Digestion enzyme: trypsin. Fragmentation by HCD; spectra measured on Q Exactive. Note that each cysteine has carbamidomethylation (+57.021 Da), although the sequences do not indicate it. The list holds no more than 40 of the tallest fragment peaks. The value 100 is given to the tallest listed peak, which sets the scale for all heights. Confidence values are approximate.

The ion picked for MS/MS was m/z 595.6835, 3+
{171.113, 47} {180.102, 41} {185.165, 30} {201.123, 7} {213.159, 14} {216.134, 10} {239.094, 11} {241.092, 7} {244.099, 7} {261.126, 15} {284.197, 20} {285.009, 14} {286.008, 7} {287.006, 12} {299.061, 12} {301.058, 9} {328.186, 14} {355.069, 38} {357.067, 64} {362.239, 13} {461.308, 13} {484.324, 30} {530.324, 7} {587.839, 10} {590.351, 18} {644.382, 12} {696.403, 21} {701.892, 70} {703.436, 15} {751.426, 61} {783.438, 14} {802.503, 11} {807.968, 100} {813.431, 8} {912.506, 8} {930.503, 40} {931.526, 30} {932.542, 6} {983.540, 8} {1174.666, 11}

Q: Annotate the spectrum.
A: y3 +SKK at 362.239, y4 +V at 461.308, y5 +E at 590.351, y6 +I at 703.436, y7 +V at 802.503, y9²⁺ +KE at 530.324, y10 +D at 1174.666, y10²⁺ at 587.839, y11²⁺ +I at 644.382, y12²⁺ +D at 701.892, y13²⁺ +V at 751.426, y14²⁺ +L at 807.968, b2 +AV at 171.113, b3 +L at 284.197, b9 at 983.540, internal VL-CO at 185.165, internal VL at 213.159, internal SK at 216.134, internal LVD at 328.186

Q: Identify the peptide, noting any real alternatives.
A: AVLVDIDKEVIEVSKK [confident, 99%]
Probably co-isolated: LM[+15.9949]FSPDPLVR, 2+, precursor 595.81. Ions: b2 at 261.126, y4 at 484.324, y6 at 696.403, y7 at 783.438, y8 at 930.503